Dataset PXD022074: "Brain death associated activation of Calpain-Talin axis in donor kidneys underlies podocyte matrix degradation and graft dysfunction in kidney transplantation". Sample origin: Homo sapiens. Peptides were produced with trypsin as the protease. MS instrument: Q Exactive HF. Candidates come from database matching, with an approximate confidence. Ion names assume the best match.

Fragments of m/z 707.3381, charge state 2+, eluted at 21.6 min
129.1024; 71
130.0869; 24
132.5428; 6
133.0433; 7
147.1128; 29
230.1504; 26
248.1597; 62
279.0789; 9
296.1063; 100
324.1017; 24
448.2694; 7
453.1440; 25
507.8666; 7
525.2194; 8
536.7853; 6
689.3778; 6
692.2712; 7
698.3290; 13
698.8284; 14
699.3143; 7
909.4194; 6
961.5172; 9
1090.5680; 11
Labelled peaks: 147.1128 y1 +K; 248.1597 y2 +T; 448.2694 y4 +TV; 961.5172 y8; 1090.5680 y9 +E; 324.1017 b2 +C[Carbamidomethyl]Y; 453.1440 b3 +E; 129.1024 y1-18; 130.0869 y1-17; 230.1504 y2-18; 536.7853 y9-18^2+; 692.2712 b5-18; 525.2194 b8-18^2+; 133.0433 a1; 296.1063 a2; 698.3290 precursor-18^2+; 698.8284 precursor-17^2+
Proposed sequence: C[Carbamidomethyl]YEKEQQTVTK, 0.99
Precursor error: +0.8 ppm | Bonds covered: 5 of 10 | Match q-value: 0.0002 | Measured neutral mass: 1412.662 Da